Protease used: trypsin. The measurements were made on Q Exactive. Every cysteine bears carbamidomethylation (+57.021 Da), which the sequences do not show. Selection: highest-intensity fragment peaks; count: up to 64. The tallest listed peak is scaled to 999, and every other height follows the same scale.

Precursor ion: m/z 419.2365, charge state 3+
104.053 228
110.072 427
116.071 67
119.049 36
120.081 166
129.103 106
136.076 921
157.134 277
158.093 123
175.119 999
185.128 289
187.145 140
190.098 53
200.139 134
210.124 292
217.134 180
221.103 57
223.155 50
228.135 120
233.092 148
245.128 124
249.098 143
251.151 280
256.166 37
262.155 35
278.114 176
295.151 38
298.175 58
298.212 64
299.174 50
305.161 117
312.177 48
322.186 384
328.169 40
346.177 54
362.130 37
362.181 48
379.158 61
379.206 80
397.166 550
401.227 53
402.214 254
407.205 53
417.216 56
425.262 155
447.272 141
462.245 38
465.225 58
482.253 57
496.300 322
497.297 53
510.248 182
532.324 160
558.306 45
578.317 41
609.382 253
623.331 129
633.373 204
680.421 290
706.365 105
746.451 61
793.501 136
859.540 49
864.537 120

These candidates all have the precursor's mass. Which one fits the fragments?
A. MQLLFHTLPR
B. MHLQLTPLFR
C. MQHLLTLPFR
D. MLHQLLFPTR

MQHLLTLPFR, choice C. Per candidate, the matched b and y ions number 1 for A, 7 for B, 10 for C and 6 for D.

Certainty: 99%
Fragment ions: 104.053 imm M, 110.072 imm H, 120.081 imm F, 158.093 y1-NH3, 175.119 y1, 210.124 y3 2+, 217.134 internal-PF-CO, 223.155 internal-HL-CO, 245.128 internal-PF, 251.151 internal-HL, 305.161 y2-NH3, 322.186 y2, 379.158 b3-H2O, 379.206 internal-QHL, 397.166 b3, 401.227 y3-H2O, 402.214 y3-NH3, 482.253 a4, 510.248 b4, 532.324 y4, 623.331 b5, 633.373 y5, 706.365 b6-H2O, 746.451 y6, 859.540 y7